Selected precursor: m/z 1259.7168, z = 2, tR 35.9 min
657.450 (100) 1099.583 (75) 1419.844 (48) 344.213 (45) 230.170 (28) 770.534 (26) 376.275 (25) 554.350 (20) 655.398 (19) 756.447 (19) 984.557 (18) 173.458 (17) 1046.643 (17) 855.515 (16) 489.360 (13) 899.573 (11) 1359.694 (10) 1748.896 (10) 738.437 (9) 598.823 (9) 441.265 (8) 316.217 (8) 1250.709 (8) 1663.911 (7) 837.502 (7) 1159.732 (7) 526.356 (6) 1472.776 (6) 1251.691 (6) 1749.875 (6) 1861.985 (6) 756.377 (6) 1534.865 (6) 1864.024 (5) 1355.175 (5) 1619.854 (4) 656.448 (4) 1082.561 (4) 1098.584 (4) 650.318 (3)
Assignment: (tmt)-NPLTTVEDPYLFELPALK(tmt) 0.99
PTMs: a TMT 6/10/11-plex tag on the N-terminus and a TMT 6/10/11-plex tag on K18
Formula: C113[13C]8H190N22[15N]2O33
Calculated monoisotopic mass: 2517.4136 Da
Precursor error: +2.2 ppm
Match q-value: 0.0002
Precursor neutral mass: 2517.419 Da
Peak assignments: {"tag ion": 230.170, "a1": 316.217, "b1": 344.213, "y1": 376.275, "b2": 441.265, "y2": 489.360, "a3": 526.356, "b3": 554.350, "internal-PYLFE": 650.318, "b4": 655.398, "y4": 657.450, "b5-H2O": 738.437, "b5": 756.447, "y5": 770.534, "b6-H2O": 837.502, "b6": 855.515, "y6": 899.573, "b7": 984.557, "y7": 1046.643, "b8-NH3": 1082.561, "b8": 1099.583, "y8": 1159.732, "prec-H2O^2+": 1250.709, "b10": 1359.694, "y10": 1419.844, "b11": 1472.776, "y11": 1534.865, "b12": 1619.854, "y12": 1663.911, "b13": 1748.896, "b14": 1861.985, "y14": 1864.024}

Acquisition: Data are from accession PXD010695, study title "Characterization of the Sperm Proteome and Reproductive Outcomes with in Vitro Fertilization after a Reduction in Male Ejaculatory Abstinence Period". organism=Homo sapiens. Enzyme used for proteolysis: trypsin. Spectra were recorded on Orbitrap Fusion using HCD fragmentation.